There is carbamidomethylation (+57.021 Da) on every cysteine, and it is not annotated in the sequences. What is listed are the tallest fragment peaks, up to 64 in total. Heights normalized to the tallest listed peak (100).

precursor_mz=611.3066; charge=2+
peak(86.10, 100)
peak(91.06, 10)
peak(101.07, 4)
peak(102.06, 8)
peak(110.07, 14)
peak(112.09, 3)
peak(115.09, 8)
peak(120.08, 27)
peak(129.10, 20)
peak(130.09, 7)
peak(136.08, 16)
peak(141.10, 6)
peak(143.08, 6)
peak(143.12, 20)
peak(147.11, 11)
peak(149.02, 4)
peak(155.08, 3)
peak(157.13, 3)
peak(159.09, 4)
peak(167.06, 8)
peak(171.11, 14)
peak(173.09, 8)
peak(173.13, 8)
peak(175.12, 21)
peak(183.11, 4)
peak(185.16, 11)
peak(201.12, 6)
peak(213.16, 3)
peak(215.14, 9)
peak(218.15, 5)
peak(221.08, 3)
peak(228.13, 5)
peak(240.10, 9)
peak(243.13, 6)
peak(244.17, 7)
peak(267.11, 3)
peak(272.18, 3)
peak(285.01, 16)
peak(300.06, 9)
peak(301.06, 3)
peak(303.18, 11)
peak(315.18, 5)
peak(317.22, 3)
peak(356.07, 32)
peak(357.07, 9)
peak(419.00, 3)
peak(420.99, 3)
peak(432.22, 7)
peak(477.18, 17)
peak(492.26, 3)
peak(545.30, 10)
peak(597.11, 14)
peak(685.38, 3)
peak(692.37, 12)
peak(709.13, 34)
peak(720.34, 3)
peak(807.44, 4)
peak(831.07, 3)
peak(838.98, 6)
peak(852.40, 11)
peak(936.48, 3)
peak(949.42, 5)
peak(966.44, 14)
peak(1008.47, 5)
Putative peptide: AALNCFIEQR
Reliability: 0.99
Molecular formula: C52H84N16O16S | Theoretical neutral mass: 1220.5972 Da | Error: +1.2 ppm | Explained intensity: 38% | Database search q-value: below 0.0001 | Neutral mass: 1220.599 Da
Assigned peaks: 86.10 -> imm. L/I | 101.07 -> imm. Q | 102.06 -> imm. E | 112.09 -> imm. R-NH3 | 115.09 -> a2 | 120.08 -> imm. F | 143.08 -> b2 | 175.12 -> y1 | 303.18 -> y2 | 432.22 -> y3 | 545.30 -> y4 | 692.37 -> y5 | 852.40 -> y6 | 949.42 -> y7-NH3 | 966.44 -> y7

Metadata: The sample material stems from Schistosoma mansoni. Recorded for this sample: material: male posterior third (back end); time: adult, 45 days after mouse infection; sex: male. The protein sample was treated with trypsin for digestion.